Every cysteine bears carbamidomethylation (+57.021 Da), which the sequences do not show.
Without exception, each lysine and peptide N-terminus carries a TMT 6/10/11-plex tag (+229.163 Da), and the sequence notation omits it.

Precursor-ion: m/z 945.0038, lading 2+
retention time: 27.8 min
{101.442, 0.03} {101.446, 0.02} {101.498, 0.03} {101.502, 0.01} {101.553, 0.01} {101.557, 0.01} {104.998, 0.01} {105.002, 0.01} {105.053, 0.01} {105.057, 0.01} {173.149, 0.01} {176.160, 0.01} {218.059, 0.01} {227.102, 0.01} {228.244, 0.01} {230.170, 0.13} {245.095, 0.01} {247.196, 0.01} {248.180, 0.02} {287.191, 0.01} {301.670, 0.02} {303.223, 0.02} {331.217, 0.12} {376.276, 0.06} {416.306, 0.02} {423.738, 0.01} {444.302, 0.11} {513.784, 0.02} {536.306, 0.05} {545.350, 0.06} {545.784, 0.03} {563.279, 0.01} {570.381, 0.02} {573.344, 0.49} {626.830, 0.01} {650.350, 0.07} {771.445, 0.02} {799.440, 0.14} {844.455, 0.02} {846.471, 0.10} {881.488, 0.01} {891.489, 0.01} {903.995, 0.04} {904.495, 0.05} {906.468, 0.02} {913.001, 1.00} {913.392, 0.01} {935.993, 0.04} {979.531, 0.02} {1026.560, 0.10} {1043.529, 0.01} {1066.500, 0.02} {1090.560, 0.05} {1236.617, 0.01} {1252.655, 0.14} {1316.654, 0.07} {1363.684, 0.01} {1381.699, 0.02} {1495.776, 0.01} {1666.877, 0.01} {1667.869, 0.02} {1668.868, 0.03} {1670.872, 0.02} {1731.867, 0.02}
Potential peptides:
1) TLEPEPM(+15.99)PVNCK | near certain
Modified residues: oxidation on M7 | Chemical formula: C76[13C]8H139N17[15N]2O25S2 | Calculated mass: 1887.9840 Da | Error: +4.8 ppm | Source protein: endopeptidase La (DQK91_03750, A0A6P1ZN64) | Residues: 419-430 | Residues whose order the peaks leave open: P4-E5, P6-M7, P8-V9
Peak labels: precursor-CH4SO++ (913.001), b3 (573.344), y9-CH4SO (1252.655), b5 (799.440), tag ion (230.170), b1 (331.217), b2 (444.302), y7-CH4SO (1026.560), y5 (846.471), y9 (1316.654), y3 (650.350), y1 (376.276), a3 (545.350), y7 (1090.560), y2 (536.306), precursor-H2O++ (935.993), y7++ (545.784), b7-CH4SO (979.531), a1 (303.223), a5 (771.445), y7-CH4SO++ (513.784), a2 (416.306), y10-CH4SO (1381.699), b7 (1043.529)

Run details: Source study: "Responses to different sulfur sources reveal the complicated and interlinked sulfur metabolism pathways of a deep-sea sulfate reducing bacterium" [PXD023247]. organism=Oceanidesulfovibrio marinus. The sample: run type: fraction series; strain: CS1; material: cells. Digestion of the proteins employed trypsin. Instrument: Q Exactive Plus (fragmentation by HCD).